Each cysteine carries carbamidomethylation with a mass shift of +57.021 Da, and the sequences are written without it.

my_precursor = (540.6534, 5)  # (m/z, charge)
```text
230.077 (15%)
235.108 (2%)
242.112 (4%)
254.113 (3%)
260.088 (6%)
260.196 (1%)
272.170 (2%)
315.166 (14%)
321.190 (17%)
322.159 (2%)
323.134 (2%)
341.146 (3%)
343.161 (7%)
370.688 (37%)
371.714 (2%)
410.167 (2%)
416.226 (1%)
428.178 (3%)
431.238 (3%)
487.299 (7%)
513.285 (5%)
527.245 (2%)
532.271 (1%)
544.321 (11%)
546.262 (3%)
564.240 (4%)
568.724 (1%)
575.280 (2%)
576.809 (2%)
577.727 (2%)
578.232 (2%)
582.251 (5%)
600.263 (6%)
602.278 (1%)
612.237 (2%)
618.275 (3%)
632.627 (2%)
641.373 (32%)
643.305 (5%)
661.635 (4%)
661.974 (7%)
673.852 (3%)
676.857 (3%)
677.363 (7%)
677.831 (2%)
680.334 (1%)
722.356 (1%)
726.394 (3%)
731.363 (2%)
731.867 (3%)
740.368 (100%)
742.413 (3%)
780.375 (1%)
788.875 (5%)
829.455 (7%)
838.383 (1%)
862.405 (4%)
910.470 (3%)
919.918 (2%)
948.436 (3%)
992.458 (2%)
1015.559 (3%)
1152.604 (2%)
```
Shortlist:
#1 ATSPSSSVSGDFDDGHHSVSTPGPSRK, 0.99
PTMs: none | Molecular formula: C111H171N35O44 | Monoisotopic mass: 2698.2219 Da | Matched intensity: 37% | Cleavages seen: 15 of 26 | From protein: Protein polybromo-1 (PBRM1, Q86U86) | Location: 8-34 | Species: Homo sapiens
Assignments: 641.373 (y6); 321.190 (y6++); 544.321 (y5); 661.974 (y19+++ M+1); 829.455 (y8); 343.161 (int. STPG); 487.299 (y4); 600.263 (b7-H2O); 260.088 (int. SGD); 788.875 (y15++); 862.405 (y16++); 242.112 (b3-H2O); 661.635 (y19+++); 618.275 (b7); 742.413 (y7); 731.867 (y14++ M+1); 948.436 (y18++); 673.852 (y13++); 1015.559 (y10); 731.363 (y14++); 632.627 (y18+++); 371.714 (y7++); 576.809 (y11++); 1152.604 (y11); 575.280 (y16+++); 919.918 (y17++); 722.356 (y14-H2O++)

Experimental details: Taxon: Homo sapiens. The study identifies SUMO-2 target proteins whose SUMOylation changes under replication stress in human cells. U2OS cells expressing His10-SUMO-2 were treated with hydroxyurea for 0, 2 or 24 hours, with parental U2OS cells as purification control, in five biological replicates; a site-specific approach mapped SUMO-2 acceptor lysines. Experimental condition: strain: U2OS; treatment: hydroxyurea; time: 24 h; extract: His10-SUMO-2 conjugate purification (denaturing). For digestion, trypsin was used. Fragmentation = HCD.